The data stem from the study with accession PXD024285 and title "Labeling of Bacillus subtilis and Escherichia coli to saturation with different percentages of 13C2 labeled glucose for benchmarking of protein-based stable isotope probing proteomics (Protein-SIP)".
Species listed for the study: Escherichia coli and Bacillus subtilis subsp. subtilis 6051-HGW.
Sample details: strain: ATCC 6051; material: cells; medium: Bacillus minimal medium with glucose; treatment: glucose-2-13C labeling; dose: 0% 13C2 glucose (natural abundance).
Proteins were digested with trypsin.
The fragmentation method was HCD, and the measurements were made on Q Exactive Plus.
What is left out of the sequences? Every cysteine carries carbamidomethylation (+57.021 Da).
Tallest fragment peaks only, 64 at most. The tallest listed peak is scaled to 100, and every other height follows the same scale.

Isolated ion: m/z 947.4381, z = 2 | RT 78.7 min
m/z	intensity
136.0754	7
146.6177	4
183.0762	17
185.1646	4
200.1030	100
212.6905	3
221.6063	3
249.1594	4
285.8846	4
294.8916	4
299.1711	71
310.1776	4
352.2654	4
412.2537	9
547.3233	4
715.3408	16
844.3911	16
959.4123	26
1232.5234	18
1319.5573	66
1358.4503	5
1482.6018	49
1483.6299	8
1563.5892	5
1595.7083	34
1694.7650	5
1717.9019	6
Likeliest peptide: AQVLYSCIDESNGFYK
Conf.: 0.99
Mods: only the fixed ones | Bonds covered: 9 of 15 | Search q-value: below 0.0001 | Measured neutral mass: 1892.862 Da | Residues whose order the peaks leave open: A1-Q2, C7-I8, S11-F14, Y15-K16
Fragment assignments:
136.0754	7	immonium Y
146.6177	4	none
183.0762	17	b2-NH3
185.1646	4	none
200.1030	100	b2
212.6905	3	none
221.6063	3	none
249.1594	4	none
285.8846	4	none
294.8916	4	none
299.1711	71	b3
310.1776	4	y2
352.2654	4	none
412.2537	9	b4
547.3233	4	none
715.3408	16	y6
844.3911	16	y7
959.4123	26	y8
1232.5234	18	y10
1319.5573	66	y11
1358.4503	5	none
1482.6018	49	y12
1483.6299	8	none
1563.5892	5	none
1595.7083	34	y13
1694.7650	5	y14
1717.9019	6	none